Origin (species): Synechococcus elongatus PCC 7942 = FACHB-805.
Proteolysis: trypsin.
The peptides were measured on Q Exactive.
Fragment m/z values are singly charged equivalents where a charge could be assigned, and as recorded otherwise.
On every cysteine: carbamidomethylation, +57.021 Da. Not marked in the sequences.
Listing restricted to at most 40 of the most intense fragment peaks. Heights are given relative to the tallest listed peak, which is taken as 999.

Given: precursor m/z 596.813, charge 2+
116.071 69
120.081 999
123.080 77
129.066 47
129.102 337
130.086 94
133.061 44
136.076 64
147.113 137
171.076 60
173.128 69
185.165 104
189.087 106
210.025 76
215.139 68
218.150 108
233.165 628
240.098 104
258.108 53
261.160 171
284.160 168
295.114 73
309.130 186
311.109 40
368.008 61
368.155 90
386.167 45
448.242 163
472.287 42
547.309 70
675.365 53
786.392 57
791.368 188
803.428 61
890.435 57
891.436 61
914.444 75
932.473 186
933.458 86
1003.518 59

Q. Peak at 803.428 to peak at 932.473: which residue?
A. Difference 129.045, in line with glutamate (E) (residue mass 129.043).

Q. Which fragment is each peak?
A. 147.113 -> y1 | 218.150 -> y2 | 448.242 -> y4 | 547.309 -> y5 | 675.365 -> y6 | 803.428 -> y7 | 932.473 -> y8 | 261.160 -> b2 | 129.102 -> y1-H2O | 130.086 -> y1-NH3 | 233.165 -> a2 | 240.098 -> internal EQ-H2O | 258.108 -> internal EQ | 368.155 -> internal EQQ-H2O | 386.167 -> internal EQQ | 120.081 -> Imm-F

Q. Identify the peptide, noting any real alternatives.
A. FLEQQVTEAK
Assignment confidence: 99%